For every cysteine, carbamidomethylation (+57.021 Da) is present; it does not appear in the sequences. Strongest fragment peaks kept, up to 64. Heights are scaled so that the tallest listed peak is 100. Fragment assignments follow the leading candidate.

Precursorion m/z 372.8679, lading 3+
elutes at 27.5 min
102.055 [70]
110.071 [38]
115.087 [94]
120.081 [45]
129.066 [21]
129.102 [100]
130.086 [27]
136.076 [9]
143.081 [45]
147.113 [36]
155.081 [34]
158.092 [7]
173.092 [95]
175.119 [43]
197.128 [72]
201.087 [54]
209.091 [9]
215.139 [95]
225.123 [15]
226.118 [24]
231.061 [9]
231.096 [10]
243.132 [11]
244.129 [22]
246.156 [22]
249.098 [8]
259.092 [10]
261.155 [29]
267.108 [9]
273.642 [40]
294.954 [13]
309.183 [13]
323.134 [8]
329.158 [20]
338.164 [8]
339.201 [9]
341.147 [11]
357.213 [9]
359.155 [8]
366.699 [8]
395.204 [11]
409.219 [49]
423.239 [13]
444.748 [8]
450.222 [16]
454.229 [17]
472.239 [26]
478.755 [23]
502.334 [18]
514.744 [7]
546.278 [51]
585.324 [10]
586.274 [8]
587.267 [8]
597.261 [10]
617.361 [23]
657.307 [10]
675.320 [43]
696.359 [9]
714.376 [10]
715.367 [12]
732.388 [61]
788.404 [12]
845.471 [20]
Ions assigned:
147.113,y1
261.155,y2
502.334,y4
617.361,y5
309.183,y5++
732.388,y6
366.699,y6++
845.471,y7
423.239,y7++
143.081,b2
129.102,y1-H2O
130.086,y1-NH3
357.213,y3-NH3
714.376,y6-H2O
715.367,y6-NH3
478.755,y8-H2O++
115.087,a2
244.129,a3
359.155,int(DDK)
472.239,int(IDDK)
102.055,immonium E
Candidate peptides:
#1 AAEIDDKLNK, 0.99
PTMs: none
Calculated monoisotopic mass: 1115.5823 Da
Mass error: -0.3 ppm
Share of listed intensity explained: 40%
Bonds covered: 7 of 9
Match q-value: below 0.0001
Protein: Nesprin-2 (SYNE2, Q8WXH0)
Protein positions: 5989-5998
Taxon: Homo sapiens
Precursor neutral mass: 1115.582 Da
Likely also present: AEEIEHYAR (3+, m/z 373.18): y1 175.119, b2 201.087, y2 246.156, y3 409.219, y4 546.278, y5 675.320, y6 788.404

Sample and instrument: The origin of the sample is Homo sapiens. Sample conditions: strain: VCaP; material: prostate cancer cell line. The protease used was trypsin. The instrument was Q Exactive Plus, and the fragmentation method was HCD.